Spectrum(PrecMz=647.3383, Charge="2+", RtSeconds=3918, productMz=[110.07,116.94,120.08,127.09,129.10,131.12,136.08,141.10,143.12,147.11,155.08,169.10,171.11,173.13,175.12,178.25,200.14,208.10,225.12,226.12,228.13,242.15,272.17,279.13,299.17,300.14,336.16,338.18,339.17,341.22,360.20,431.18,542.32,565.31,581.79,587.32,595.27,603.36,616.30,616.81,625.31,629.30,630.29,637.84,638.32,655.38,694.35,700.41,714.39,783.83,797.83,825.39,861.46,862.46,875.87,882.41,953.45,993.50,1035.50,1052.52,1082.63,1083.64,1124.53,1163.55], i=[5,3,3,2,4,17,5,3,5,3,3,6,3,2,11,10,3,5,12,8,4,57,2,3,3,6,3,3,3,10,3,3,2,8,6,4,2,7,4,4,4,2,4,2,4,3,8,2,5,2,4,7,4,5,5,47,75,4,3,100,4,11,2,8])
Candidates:
#1 LQVAGMENLYR - 99%
Formula: C56H92N16O17S
Mass error: +5.7 ppm
Share of listed intensity explained: 67%
Cleavages seen: 8 of 10
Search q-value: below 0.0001
Precursor neutral mass: 1292.662 Da
Fragment assignments:
imm. Y: 136.08
VA-CO internal: 143.12
VA internal: 171.11
y(1): 175.12
QV-CO internal: 200.14
b(2)-NH3: 225.12
QV internal: 228.13
b(2): 242.15
QVA internal: 299.17
y(2): 338.18
y(5)-NH3 2+: 339.17
b(3): 341.22
y(4): 565.31
y(10)-H2O 2+: 581.79
y(5): 694.35
y(6): 825.39
y(7): 882.41
y(8): 953.45
y(9)-NH3: 1035.50
y(9): 1052.52
y(10)-NH3: 1163.55

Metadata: organism=Moorella thermoacetica ATCC 39073. The sample: strain: ATCC 39073. Proteins were cut into peptides with trypsin. Fragmentation was carried out by HCD, with Orbitrap Fusion Lumos as the instrument.